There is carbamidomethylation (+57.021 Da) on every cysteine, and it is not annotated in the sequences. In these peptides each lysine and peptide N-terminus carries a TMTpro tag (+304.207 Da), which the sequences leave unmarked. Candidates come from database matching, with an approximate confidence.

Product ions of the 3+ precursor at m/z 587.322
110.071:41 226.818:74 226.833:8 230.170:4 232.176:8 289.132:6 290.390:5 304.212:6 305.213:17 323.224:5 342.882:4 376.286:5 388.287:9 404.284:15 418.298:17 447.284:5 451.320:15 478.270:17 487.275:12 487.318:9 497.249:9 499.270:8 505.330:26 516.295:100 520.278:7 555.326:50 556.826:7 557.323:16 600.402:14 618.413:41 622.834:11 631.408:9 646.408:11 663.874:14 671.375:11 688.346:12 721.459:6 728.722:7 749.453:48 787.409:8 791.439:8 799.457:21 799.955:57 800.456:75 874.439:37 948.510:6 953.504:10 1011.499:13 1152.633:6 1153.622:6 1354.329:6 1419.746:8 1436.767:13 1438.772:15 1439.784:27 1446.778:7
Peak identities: {"516.295": "y4", "688.346": "y6", "787.409": "y7", "874.439": "y8", "1011.499": "y9", "404.284": "b1", "505.330": "b2", "618.413": "b3", "749.453": "b4", "487.275": "b6^2", "622.834": "b9^2", "289.132": "y2-17", "499.270": "y4-17", "497.249": "y9-18^2", "487.318": "b2-18", "600.402": "b3-18", "478.270": "b6-18^2", "376.286": "a1", "721.459": "a4", "110.071": "imm H", "305.213": "intact tag"}
Proposed sequence: VTLMHSVGDPIMR, 0.99
Calculated mass: 1758.9445 Da
Share of listed intensity explained: 45%
Backbone bonds with an ion: 8 of 12
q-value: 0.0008
Neutral mass: 1758.944 Da
Stretches of unproven order: G8-D9, P10-R13

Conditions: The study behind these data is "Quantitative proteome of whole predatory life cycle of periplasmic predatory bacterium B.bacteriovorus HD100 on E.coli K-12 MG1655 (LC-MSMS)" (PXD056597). Source species: Bdellovibrio bacteriovorus HD100. Sample details: strain: HD100 and K-12 MG1655; material: cell pellet; genotype: wild type; medium: Ca/HEPES buffer. For digestion, trypsin was used. The data come from Orbitrap Fusion Lumos.